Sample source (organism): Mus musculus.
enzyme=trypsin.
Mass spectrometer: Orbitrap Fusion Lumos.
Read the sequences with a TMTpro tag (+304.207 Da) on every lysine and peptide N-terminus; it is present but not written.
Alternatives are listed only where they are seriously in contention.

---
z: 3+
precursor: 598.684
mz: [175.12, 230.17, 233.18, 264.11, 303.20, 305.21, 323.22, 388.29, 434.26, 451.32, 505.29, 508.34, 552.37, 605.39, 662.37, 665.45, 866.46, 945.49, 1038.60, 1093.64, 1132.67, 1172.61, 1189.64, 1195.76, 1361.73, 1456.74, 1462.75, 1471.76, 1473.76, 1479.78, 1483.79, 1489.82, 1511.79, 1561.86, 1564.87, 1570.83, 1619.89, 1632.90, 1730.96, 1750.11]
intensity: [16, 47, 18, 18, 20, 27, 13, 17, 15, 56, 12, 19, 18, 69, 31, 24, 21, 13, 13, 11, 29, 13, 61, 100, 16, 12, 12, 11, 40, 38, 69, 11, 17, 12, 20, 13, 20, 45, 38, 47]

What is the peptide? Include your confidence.
ELDRGSLNPGK
Certainty: 99%
Also possible: -

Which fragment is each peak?
y1 = 451.32, y2 = 508.34, y3 = 605.39, y3²⁺ = 303.20, y8 = 1132.67, b1 = 434.26, b3 = 662.37, b8 = 1189.64, b6-NH3 = 945.49, b8-NH3 = 1172.61, cleaved tag = 305.21

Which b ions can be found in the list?
b1, b3 and b8.

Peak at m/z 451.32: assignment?
m/z 451.32 is assigned as y1, that is, the last residue (K), charge 1+.

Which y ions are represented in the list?
y1, y2, y3 and y8.